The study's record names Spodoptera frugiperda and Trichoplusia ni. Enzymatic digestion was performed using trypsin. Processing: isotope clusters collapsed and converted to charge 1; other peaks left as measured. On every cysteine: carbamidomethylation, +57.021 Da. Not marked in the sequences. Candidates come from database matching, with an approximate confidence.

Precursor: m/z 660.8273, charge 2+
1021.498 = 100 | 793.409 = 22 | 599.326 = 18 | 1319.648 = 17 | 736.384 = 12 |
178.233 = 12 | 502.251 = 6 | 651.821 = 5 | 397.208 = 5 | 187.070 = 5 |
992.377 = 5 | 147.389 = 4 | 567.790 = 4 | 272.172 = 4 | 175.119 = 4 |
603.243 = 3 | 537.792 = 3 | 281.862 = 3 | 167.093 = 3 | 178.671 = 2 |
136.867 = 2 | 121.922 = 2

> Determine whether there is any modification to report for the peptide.
No modifications to list.

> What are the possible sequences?
EGLPMGHGGAAAPR
Certainty: firm

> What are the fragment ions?
* 175.119 = y1
* 187.070 = b2
* 272.172 = y2
* 397.208 = b4
* 567.790 = y12(2+)
* 599.326 = y7
* 651.821 = precursor-18(2+)
* 736.384 = y8
* 793.409 = y9
* 1021.498 = y11

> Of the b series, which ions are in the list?
b2 and b4.

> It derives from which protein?
Microtubule-associated protein RP/EB family member 1 isoform X2 (LOC113495065, A0A7E5VMD4, Trichoplusia ni), residues 131 to 144.